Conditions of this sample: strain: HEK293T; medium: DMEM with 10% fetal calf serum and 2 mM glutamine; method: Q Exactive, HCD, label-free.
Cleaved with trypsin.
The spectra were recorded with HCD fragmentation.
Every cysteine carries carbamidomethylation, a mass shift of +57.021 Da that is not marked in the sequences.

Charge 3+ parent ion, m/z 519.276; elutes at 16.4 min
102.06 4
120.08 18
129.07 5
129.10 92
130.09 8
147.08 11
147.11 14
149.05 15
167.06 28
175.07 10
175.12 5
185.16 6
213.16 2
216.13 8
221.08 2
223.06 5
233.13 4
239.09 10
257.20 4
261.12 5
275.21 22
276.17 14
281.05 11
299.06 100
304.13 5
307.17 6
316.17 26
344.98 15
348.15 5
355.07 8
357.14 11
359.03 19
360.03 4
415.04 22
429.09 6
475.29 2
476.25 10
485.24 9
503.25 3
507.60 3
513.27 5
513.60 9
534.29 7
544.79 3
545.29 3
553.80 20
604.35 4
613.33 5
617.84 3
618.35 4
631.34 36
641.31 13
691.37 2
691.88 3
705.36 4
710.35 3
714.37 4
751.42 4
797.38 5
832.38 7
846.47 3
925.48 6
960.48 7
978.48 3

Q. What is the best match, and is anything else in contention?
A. {"SSFKPYSKPGSDKK": "99%"}

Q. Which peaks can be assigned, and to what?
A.
mz,ion
129.10,y1-18
631.34,y6
316.17,y6^2+
275.21,y2
553.80,y10^2+
120.08,imm(F)
147.11,y1
641.31,b12^2+
357.14,internal PGSD
147.08,a2
476.25,internal KPYS
175.07,b2
485.24,internal PGSDK
513.60,prec-17^3+
130.09,y1-17
534.29,y5
307.17,y6-18^2+
925.48,b8
304.13,b3-18
797.38,b7
513.27,prec-18^3+
613.33,y6-18
348.15,internal PYS
705.36,b13^2+
257.20,y2-18
618.35,y11^2+ isotope
710.35,b6
544.79,y10-18^2+
545.29,y10-18^2+ isotope
503.25,b9-17^2+
691.88,y12^2+ isotope
617.84,y11^2+
846.47,y8
691.37,y12^2+

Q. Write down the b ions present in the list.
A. b2, b6, b7, b8, b12 and b13.